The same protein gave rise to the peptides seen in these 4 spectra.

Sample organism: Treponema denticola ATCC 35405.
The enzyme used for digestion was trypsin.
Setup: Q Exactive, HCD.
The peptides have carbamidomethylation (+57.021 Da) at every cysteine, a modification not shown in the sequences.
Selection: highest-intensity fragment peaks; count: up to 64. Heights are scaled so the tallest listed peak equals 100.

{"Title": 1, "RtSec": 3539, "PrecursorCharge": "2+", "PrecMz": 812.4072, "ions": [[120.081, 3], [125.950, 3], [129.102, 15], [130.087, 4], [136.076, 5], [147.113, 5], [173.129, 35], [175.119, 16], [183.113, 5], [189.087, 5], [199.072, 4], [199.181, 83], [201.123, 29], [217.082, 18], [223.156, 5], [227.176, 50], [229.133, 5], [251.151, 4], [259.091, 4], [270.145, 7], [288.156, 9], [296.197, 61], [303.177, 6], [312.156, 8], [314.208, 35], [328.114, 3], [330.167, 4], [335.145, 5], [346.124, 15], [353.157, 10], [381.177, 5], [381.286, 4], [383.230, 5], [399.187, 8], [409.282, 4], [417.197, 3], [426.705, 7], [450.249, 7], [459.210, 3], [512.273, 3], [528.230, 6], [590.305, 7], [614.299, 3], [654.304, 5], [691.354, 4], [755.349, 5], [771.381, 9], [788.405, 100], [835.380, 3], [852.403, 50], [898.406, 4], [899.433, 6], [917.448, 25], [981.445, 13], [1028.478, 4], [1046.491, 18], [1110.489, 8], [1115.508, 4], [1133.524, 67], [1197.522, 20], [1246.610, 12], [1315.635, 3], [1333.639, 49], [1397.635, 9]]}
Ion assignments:
* 175.119 = y1 +R
* 303.177 = y2 +Q
* 450.249 = y3 +F
* 654.304 = y5 +GM[+15.9949]
* 755.349 = y6 +T
* 852.403 = y7 +P
* 426.705 = y7²⁺
* 981.445 = y8 +E
* 1110.489 = y9 +E
* 1197.522 = y10 +S
* 1397.635 = y12 +SI
* 227.176 = b2 +II
* 314.208 = b3 +S
* 590.305 = y5-CH4SO
* 691.354 = y6-CH4SO
* 788.405 = y7-CH4SO
* 835.380 = y7-NH3
* 917.448 = y8-CH4SO
* 1046.491 = y9-CH4SO
* 1133.524 = y10-CH4SO
* 1246.610 = y11-CH4SO
* 1333.639 = y12-CH4SO
* 296.197 = b3-H2O
* 409.282 = b4-H2O
* 199.181 = a2
* 173.129 = internal IS-CO
* 183.113 = internal IS-H2O
* 189.087 = internal SE-CO
* 199.072 = internal SE-H2O
* 201.123 = internal IS
* 217.082 = internal SE
* 259.091 = internal EE
* 270.145 = internal SIS-H2O
* 288.156 = internal SIS
* 312.156 = internal ISE-H2O
* 328.114 = internal SEE-H2O
* 330.167 = internal ISE
* 346.124 = internal SEE
* 417.197 = internal SISE
* 459.210 = internal ISEE
* 120.081 = imm(F)
Rank 1: IISISEEPTGM[+15.9949]FQR - very high, 99%

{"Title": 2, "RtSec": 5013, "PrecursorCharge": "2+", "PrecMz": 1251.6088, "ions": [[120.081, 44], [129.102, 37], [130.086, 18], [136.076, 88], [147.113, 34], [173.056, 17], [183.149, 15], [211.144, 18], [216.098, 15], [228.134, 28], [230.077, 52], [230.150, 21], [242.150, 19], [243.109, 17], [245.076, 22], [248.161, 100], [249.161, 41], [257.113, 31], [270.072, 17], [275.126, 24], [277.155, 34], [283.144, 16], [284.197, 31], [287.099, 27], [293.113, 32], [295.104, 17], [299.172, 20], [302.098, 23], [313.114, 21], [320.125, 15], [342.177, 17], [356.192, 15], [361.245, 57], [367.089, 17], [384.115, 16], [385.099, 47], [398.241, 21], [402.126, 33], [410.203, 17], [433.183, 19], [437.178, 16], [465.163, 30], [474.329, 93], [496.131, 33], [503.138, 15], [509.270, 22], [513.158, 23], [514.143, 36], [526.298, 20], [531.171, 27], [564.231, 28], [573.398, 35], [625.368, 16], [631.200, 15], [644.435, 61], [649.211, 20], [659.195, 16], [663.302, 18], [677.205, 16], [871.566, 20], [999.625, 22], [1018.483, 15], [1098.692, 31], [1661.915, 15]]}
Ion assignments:
* 147.113 = y1 +K
* 248.161 = y2 +T
* 361.245 = y3 +I
* 474.329 = y4 +L
* 573.398 = y5 +V
* 644.435 = y6 +A
* 871.566 = y8 +NI
* 999.625 = y9 +Q
* 1098.692 = y10 +V
* 1661.915 = y15
* 230.077 = b2 +DN
* 287.099 = b3 +G
* 402.126 = b4 +D
* 531.171 = b5 +E
* 129.102 = y1-H2O
* 130.086 = y1-NH3
* 230.150 = y2-H2O
* 270.072 = b3-NH3
* 384.115 = b4-H2O
* 385.099 = b4-NH3
* 513.158 = b5-H2O
* 514.143 = b5-NH3
* 677.205 = b6-NH3
* 173.056 = internal GD
* 228.134 = internal VQ
* 243.109 = internal QN
* 245.076 = internal DE
* 284.197 = internal IAV
* 293.113 = internal EY
* 299.172 = internal NIA
* 302.098 = internal GDE
* 320.125 = internal FDG
* 342.177 = internal VQN
* 356.192 = internal QNI
* 398.241 = internal NIAV
* 465.163 = internal GDEY
* 120.081 = imm(F)
* 136.076 = imm(Y)
Rank 1: DNGDEYFDGYEVVQNIAVLITK - very high, 99%

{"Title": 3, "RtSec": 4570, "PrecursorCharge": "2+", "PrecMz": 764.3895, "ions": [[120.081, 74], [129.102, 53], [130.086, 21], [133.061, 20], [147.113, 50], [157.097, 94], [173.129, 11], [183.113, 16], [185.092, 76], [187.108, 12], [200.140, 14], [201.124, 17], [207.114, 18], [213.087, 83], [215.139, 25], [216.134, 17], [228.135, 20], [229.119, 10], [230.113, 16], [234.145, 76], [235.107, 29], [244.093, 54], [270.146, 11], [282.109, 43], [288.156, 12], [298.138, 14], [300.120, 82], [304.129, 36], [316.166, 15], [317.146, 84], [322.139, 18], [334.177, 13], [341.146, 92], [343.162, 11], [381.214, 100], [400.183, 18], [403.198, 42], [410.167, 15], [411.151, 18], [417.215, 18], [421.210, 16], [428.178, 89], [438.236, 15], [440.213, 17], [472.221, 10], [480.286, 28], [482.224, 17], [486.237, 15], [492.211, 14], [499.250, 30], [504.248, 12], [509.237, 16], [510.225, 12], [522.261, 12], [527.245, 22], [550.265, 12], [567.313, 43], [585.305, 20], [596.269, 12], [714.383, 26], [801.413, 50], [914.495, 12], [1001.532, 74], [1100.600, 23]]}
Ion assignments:
* 147.113 = y1 +K
* 234.145 = y2 +S
* 381.214 = y3 +F
* 480.286 = y4 +V
* 567.313 = y5 +S
* 714.383 = y6 +F
* 801.413 = y7 +S
* 914.495 = y8 +I
* 1001.532 = y9 +S
* 1100.600 = y10 +V
* 185.092 = b2 +SP
* 300.120 = b3 +D
* 428.178 = b4 +Q
* 527.245 = b5 +V
* 129.102 = y1-H2O
* 130.086 = y1-NH3
* 216.134 = y2-H2O
* 282.109 = b3-H2O
* 410.167 = b4-H2O
* 411.151 = b4-NH3
* 509.237 = b5-H2O
* 510.225 = b5-NH3
* 596.269 = b6-H2O
* 157.097 = a2
* 400.183 = a4
* 499.250 = a5
* 173.129 = internal SI-CO
* 183.113 = internal SI-H2O
* 187.108 = internal VS
* 200.140 = internal QV-CO
* 201.124 = internal SI
* 207.114 = internal SF-CO
* 213.087 = internal PD
* 228.135 = internal QV
* 235.107 = internal SF
* 244.093 = internal DQ
* 270.146 = internal SIS-H2O
* 288.156 = internal SIS
* 304.129 = internal SFS-H2O
* 316.166 = internal FSV-H2O
* 322.139 = internal SFS
* 334.177 = internal FSV
* 341.146 = internal PDQ
* 343.162 = internal DQV
* 421.210 = internal SFSV
* 440.213 = internal PDQV
* 120.081 = imm(F)
Rank 1: SPDQVSISFSVFSK - very high, 99%

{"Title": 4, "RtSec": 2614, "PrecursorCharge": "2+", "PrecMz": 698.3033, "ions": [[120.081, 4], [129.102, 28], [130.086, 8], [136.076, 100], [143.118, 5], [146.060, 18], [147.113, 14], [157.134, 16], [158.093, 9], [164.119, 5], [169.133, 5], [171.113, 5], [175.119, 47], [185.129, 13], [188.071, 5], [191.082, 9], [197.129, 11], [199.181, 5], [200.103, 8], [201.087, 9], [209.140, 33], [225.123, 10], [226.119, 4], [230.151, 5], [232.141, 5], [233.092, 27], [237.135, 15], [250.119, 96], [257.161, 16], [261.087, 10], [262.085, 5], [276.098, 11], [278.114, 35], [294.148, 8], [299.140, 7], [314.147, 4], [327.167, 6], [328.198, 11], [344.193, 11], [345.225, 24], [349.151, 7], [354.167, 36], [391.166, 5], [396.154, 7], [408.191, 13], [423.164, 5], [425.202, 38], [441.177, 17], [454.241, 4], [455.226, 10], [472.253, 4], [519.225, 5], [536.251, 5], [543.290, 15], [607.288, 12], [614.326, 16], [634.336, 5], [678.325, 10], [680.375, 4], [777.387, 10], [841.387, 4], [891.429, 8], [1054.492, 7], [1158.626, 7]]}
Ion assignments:
* 147.113 = y1 +K
* 294.148 = y2 +M[+15.9949]
* 408.191 = y3 +N
* 536.251 = y4 +Q
* 607.288 = y5 +A
* 678.325 = y6 +A
* 841.387 = y7 +Y
* 278.114 = b2 +NY
* 441.177 = b3 +Y
* 129.102 = y1-H2O
* 130.086 = y1-NH3
* 230.151 = y2-CH4SO
* 344.193 = y3-CH4SO
* 391.166 = y3-NH3
* 472.253 = y4-CH4SO
* 519.225 = y4-NH3
* 543.290 = y5-CH4SO
* 614.326 = y6-CH4SO
* 777.387 = y7-CH4SO
* 891.429 = y8-CH4SO
* 1054.492 = y9-CH4SO
* 261.087 = b2-NH3
* 423.164 = b3-H2O
* 250.119 = a2
* 314.147 = internal AQN
* 349.151 = internal NYA
* 136.076 = imm(Y)
Rank 1: NYYNYAAQNM[+15.9949]K - very high, 99%

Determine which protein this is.
Lipoprotein, putative (TDE_1584, Q73MC5).

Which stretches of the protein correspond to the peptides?
SPDQVSISFSVFSK (46-59), DNGDEYFDGYEVVQNIAVLITK (106-127), IISISEEPTGMFQR (194-207), NYYNYAAQNMK (208-218).

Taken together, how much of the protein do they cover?
The peptides include 61 of the 249 residues of the protein (24%).